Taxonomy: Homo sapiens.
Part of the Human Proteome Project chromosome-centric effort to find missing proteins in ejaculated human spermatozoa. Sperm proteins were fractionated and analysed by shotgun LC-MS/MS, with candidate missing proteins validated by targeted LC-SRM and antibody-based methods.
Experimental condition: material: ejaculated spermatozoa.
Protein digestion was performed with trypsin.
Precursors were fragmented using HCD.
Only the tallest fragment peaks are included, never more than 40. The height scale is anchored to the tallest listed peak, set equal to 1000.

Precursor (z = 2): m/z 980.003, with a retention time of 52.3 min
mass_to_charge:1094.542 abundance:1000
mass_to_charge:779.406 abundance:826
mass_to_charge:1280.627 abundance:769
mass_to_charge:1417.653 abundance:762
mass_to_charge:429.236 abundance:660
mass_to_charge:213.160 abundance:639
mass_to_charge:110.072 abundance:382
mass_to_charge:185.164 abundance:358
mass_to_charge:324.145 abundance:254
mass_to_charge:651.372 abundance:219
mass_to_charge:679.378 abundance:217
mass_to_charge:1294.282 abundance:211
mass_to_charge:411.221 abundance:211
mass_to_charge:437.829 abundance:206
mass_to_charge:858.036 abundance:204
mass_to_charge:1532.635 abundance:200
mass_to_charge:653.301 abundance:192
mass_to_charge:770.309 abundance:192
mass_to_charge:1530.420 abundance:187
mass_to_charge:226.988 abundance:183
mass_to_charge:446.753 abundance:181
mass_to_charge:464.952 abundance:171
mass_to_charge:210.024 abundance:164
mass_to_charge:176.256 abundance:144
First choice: VITDIHWLSDTFEINR - 0.90
PTMs: none
Calculated mass: 1957.9898 Da
Explained intensity: 62%
From protein: Dynein axonemal intermediate chain 3 (DNAI3, Q8IWG1)
Location: 481-496
Organism: Homo sapiens
Precursor neutral mass: 1957.991 Da
Labelled peaks:
779.406: y6
1094.542: y9
1280.627: y10
213.160: b2
429.236: b4
679.378: b6
411.221: b4-H2O
185.164: a2
324.145: int. HW
110.072: imm H